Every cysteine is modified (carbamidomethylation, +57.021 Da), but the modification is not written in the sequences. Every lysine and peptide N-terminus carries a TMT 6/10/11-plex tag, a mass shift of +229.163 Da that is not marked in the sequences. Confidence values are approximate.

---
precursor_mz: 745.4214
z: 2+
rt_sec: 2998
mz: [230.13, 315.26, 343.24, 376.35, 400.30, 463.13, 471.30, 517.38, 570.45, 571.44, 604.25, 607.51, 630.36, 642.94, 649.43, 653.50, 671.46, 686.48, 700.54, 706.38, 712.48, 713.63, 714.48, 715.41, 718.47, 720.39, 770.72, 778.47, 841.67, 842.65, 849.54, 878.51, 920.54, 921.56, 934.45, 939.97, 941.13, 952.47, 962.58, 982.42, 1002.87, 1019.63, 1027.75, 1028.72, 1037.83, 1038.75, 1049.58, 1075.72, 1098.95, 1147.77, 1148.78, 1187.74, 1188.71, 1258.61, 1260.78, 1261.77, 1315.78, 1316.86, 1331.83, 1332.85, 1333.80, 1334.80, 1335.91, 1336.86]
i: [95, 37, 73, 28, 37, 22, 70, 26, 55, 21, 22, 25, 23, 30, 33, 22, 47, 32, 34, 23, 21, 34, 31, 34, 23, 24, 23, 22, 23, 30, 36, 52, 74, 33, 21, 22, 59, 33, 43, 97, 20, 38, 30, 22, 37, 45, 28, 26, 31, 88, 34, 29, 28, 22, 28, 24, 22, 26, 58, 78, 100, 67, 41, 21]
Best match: LGAVTVATNMAGR
Certainty: 0.99
Modifications: only the fixed ones; Precursor error: -0.2 ppm; Intensity explained: 32%; From protein: Protein translocase subunit SecA (PECAL_4P19770, A0A8J2SLL5); Residues: 533-545; Order not shown by the fragments: T8-M10
Annotated peaks: 315.26 is a1 | 343.24 is b1 | 400.30 is b2 | 471.30 is b3 | 570.45 is b4 | 571.44 is b4 isotope | 649.43 is y6 | 653.50 is b5-H2O | 671.46 is b5 | 720.39 is y7 | 841.67 is b7 | 920.54 is y9 | 921.56 is y9 isotope | 1019.63 is y10 | 1147.77 is y12 | 1148.78 is y12 isotope | 1187.74 is b10 | 1258.61 is b11 | 1315.78 is b12

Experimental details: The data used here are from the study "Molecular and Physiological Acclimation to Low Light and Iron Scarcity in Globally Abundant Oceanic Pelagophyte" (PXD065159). organism=Pelagomonas calceolata. Conditions of this sample: strain: CCMP1756; material: cells; medium: Aquil synthetic seawater; mixed conditions: iron replete, deplete and resupply at high and low light, day and night, plus pooled reference; fraction: 9. Proteolysis was carried out with trypsin. The peptide ions were fragmented by CID; the mass spectrometer was LTQ Orbitrap Velos. The fragment scans are low resolution (about ±0.5 m/z).